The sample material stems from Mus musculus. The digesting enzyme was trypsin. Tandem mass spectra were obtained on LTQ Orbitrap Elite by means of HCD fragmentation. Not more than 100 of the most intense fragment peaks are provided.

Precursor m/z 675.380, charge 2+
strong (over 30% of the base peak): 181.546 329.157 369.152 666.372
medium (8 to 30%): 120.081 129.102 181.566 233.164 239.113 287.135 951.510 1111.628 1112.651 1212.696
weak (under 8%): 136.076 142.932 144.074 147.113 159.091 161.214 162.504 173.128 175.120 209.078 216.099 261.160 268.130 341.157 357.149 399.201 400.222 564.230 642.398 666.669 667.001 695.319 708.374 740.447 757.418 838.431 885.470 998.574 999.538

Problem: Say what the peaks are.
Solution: 175.120 y1+, 642.398 y6+, 757.418 y7+, 885.470 y8+, 998.574 y9+, 1111.628 y10+, 1212.696 y11+, 239.113 b2+, 708.374 b6+, 666.372 precursor-H2O++

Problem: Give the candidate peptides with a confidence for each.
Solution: HTILQDLGLSPR
Assignment confidence: 99%

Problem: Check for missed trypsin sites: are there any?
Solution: Zero.

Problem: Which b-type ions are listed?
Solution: b2 and b6.

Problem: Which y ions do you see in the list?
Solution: y1, y6, y7, y8, y9, y10 and y11.

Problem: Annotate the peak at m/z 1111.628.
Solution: m/z: 1111.628 | Ion: y10+ | Description: the last 10 residues (ILQDLGLSPR), charge 1+